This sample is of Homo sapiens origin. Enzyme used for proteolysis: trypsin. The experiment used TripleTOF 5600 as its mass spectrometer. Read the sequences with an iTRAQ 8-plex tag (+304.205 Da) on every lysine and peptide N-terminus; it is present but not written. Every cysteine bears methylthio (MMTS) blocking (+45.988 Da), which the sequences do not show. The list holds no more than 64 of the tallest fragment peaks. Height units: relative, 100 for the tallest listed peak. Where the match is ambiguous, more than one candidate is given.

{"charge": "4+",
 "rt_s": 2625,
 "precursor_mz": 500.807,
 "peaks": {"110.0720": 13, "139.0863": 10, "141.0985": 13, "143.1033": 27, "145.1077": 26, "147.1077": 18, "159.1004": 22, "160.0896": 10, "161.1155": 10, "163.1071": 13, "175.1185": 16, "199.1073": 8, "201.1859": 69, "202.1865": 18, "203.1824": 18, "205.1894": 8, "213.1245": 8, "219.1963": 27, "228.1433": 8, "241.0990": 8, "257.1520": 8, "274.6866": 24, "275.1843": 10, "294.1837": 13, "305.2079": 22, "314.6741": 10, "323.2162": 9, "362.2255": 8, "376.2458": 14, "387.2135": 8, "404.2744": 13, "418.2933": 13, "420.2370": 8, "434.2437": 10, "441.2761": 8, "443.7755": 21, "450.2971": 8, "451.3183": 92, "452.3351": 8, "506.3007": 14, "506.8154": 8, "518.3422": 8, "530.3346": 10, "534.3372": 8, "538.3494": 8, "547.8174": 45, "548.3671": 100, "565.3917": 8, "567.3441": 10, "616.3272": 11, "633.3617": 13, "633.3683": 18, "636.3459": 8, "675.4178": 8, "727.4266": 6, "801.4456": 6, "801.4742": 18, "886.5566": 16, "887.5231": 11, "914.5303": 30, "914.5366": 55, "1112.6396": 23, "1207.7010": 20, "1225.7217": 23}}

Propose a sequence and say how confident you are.
GRDPALPTLLNPK
Confidence: 0.99

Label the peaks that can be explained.
274.69 = y2²⁺, 451.32 = y1, 506.30 = b7²⁺, 518.34 = b2, 547.82 = b8-H2O²⁺, 548.37 = y2, 616.33 = b3-NH3, 633.36 = b3, 675.42 = y10-H2O²⁺, 801.45 = b5, 914.54 = b6, 1112.64 = b8, 1207.70 = b9-H2O, 1225.72 = b9